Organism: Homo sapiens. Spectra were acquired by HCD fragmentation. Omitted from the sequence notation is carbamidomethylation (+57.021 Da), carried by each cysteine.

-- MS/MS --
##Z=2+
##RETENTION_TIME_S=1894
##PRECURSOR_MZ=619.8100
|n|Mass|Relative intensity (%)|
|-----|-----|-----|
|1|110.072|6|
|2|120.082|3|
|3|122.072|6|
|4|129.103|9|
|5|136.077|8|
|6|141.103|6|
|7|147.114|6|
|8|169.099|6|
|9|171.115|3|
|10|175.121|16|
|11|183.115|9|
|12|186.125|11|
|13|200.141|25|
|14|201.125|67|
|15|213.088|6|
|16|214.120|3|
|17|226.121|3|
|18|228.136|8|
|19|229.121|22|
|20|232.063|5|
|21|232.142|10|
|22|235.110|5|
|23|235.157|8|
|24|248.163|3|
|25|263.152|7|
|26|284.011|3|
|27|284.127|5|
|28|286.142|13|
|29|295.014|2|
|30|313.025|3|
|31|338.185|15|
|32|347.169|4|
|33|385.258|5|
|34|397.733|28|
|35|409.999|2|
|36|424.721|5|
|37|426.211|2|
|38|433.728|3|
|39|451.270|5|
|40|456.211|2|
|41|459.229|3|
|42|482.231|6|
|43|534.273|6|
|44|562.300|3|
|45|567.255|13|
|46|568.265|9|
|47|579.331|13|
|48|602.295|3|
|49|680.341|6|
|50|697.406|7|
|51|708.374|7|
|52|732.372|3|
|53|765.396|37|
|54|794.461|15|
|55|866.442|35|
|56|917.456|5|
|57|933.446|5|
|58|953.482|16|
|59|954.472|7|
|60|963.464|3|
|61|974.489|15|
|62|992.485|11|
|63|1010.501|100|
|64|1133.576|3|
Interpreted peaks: {"y1 +R": 175.121, "y2 +Y": 338.185, "y3 +I": 451.270, "y4 +Q": 579.331, "y5 +E": 708.374, "y6 +G": 765.396, "y7 +T": 866.442, "y7 2+": 433.728, "y8 +S": 953.482, "y9 +G": 1010.501, "y10 2+ +L": 562.300, "b2 +N[Deamidated]L": 229.121, "b3 +G": 286.142, "y7-H2O 2+": 424.721, "y9-H2O": 992.485, "b5-H2O": 456.211, "a2": 201.125, "internal-LG": 171.115, "imm. Y": 136.077}
Candidate sequences: {"N[Deamidated]LGSTGEQIYR": 0.99}
Modifications: deamidation on N1
Precursor mass error: +9.3 ppm
Share of listed intensity explained: 55%
Protein match: Protein phosphatase 1E (PPM1E, Q8WY54)
Protein positions: 631-641
Protein's organism: Homo sapiens
Stretches of unproven order: none